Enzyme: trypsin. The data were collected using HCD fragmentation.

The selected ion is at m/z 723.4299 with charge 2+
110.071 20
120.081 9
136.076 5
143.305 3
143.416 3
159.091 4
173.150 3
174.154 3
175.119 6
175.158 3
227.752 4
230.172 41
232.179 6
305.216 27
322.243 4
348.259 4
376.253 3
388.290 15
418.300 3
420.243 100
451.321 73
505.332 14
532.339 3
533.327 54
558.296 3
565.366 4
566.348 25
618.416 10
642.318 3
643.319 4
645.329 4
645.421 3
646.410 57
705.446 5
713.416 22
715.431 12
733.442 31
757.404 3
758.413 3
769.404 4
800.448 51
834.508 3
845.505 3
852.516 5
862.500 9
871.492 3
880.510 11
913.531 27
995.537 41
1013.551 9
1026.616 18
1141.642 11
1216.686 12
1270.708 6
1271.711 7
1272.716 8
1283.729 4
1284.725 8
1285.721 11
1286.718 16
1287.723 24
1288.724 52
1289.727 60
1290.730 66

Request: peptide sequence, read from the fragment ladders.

Precursor m/z = 723.4299, charge = 2+, neutral mass = 1444.845 Da.

We read the y series from the C-terminus, starting from water plus a proton (19.018):
y1 451.321: +432.303 = K(+304.21)
y2 566.348: +115.027 = D
y3 713.416: +147.068 = F
y4 800.448: +87.032 = S
y5 913.531: +113.083 = L/I
y6 1026.616: +113.085 = L/I
Difference between MH+ and the last y ion: 419.24 = D with the terminal +304.21

b series | from N-terminus | start H+ (1.007):
b1 420.243: +419.236 = D with the terminal +304.21
b2 533.327: +113.084 = L/I
b3 646.410: +113.083 = L/I
b4 733.442: +87.032 = S
b5 880.510: +147.068 = F
b6 995.537: +115.027 = D
From the final b ion to the full peptide (MH+, water subtracted): 432.30 = K(+304.21)

We match the spectrum to [TMTpro]-DILSFDK[TMTpro], calculated mass 1444.842 Da. The mass differences alone cannot distinguish L from I.

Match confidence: near certain, 99%
Peak assignments: y1 = 451.321; y2 = 566.348; y3 = 713.416; y4 = 800.448; y5 = 913.531; y6 = 1026.616; b1 = 420.243; b2 = 533.327; b3 = 646.410; b4 = 733.442; b5 = 880.510; b6 = 995.537; b4-18 = 715.431; b5-18 = 862.500; a2 = 505.332; a3 = 618.416; a4 = 705.446; a5 = 852.516; immonium F = 120.081; whole tag = 305.216